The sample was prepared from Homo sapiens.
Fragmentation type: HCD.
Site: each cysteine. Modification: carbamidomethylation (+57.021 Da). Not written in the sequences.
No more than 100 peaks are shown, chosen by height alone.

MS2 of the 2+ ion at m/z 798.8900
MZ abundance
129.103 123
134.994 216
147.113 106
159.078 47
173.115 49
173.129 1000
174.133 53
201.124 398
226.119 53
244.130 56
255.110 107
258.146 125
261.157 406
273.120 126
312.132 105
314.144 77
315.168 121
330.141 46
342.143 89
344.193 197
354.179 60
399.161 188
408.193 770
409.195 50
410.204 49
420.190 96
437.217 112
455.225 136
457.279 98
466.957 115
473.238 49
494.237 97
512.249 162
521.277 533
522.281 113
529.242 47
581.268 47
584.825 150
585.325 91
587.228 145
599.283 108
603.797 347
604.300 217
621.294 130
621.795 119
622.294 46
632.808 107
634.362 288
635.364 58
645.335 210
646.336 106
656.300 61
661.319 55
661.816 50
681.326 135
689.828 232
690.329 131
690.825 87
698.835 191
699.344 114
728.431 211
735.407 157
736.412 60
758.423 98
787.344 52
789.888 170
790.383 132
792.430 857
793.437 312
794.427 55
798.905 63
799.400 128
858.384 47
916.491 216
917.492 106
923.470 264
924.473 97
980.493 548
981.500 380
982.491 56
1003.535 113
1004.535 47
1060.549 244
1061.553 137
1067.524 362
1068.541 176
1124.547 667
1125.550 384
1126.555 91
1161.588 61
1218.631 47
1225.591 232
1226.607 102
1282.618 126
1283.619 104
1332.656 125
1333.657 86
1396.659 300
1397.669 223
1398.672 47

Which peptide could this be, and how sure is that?
SLGGGTGSGMGTLLM[Oxidation]NK, very high

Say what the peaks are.
y1-H2O	129.103
y1	147.113
int GT	159.078
a2	173.129
a2 isotope	174.133
b2	201.124
y2-NH3	244.130
b3	258.146
y2	261.157
int GGGT	273.120
b4	315.168
y3-CH4SO	344.193
b5-H2O	354.179
y3	408.193
y3 isotope	409.195
b6-H2O	455.225
y4-CH4SO	457.279
b6	473.238
b7-H2O	512.249
y4	521.277
y4 isotope	522.281
b8-H2O	599.283
y13-H2O++	632.808
y5	634.362
y5 isotope	635.364
b9-H2O	656.300
y14-H2O++	661.319
y14-H2O++ isotope	661.816
y15-H2O++	689.828
y15-H2O++ isotope	690.329
y15-H2O++ 2nd isotope	690.825
y15++	698.835
y7-CH4SO	728.431
y6	735.407
y6 isotope	736.412
b10-H2O	787.344
precursor-H2O++	789.888
precursor-H2O++ isotope	790.383
y7	792.430
y7 isotope	793.437
y9-CH4SO	916.491
y9-CH4SO isotope	917.492
y8	923.470
y8 isotope	924.473
y9	980.493
y9 isotope	981.500
y11-CH4SO	1060.549
y11-CH4SO isotope	1061.553
y10	1067.524
y11	1124.547
y11 isotope	1125.550
y11 2nd isotope	1126.555
y12	1225.591
y13	1282.618
y13 isotope	1283.619
y15-CH4SO	1332.656
y15-CH4SO isotope	1333.657
y15	1396.659
y15 isotope	1397.669
y15 2nd isotope	1398.672